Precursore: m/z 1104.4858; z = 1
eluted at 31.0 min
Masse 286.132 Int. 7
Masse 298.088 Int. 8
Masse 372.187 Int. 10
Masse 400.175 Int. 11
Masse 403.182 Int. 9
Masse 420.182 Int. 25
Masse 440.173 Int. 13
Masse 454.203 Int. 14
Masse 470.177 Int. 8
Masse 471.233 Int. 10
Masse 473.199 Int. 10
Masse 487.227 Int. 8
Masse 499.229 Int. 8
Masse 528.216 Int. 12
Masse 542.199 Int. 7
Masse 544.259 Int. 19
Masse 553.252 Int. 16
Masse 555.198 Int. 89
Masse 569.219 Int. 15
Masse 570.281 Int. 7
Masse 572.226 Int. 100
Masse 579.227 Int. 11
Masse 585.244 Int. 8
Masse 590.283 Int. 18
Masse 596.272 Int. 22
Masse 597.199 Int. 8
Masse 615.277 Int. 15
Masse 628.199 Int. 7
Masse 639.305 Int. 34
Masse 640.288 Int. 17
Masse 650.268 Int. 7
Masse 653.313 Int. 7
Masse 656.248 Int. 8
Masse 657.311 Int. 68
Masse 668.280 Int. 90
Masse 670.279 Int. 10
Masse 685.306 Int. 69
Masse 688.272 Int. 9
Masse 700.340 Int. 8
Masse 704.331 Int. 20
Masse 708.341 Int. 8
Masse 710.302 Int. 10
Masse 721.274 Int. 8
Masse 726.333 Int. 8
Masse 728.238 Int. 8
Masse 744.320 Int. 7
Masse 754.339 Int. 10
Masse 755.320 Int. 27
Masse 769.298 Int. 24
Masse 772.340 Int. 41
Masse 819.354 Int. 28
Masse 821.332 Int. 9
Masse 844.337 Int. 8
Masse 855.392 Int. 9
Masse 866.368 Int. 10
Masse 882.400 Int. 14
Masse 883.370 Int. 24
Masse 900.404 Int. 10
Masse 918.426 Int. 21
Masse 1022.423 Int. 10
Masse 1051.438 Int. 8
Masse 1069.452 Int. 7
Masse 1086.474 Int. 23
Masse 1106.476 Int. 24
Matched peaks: y3 +SQW 420.182, y5 +GI 590.283, y6 +N 704.331, y7 +D 819.354, y8 +V 918.426, b3 +DAV 286.132, b6 +DNG 572.226, b7 +I 685.306, b8 +S 772.340, b9 +Q 900.404, b6-NH3 555.198, b7-NH3 668.280, b8-H2O 754.339, b8-NH3 755.320, b9-H2O 882.400, b9-NH3 883.370, a7 657.311, precursor-H2O 1086.474, internal-NGIS 372.187, internal-AVDN 400.175
Peptide: DAVDNGISQW
Est. probability: 99%
Molecular formula: C47H69N13O18
Calculated monoisotopic mass: 1103.4884 Da
Intensity explained: 59%
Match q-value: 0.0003
Protein's organism: Homo sapiens
Observed mass: 1103.479 Da
Residues the ladder does not order: D1-A2

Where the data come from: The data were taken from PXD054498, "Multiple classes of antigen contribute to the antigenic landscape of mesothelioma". Sampled organism(s): Homo sapiens. Conditions of this sample: material: pleural effusion cells; clinical group: epithelioid malignant pleural mesothelioma; extract: HLA class I peptides (W6/32 immunoprecipitation). The peptides under study were measured in the absence of a protease digestion step. What were the spectra measured on? Bruker Daltonics timsTOF series.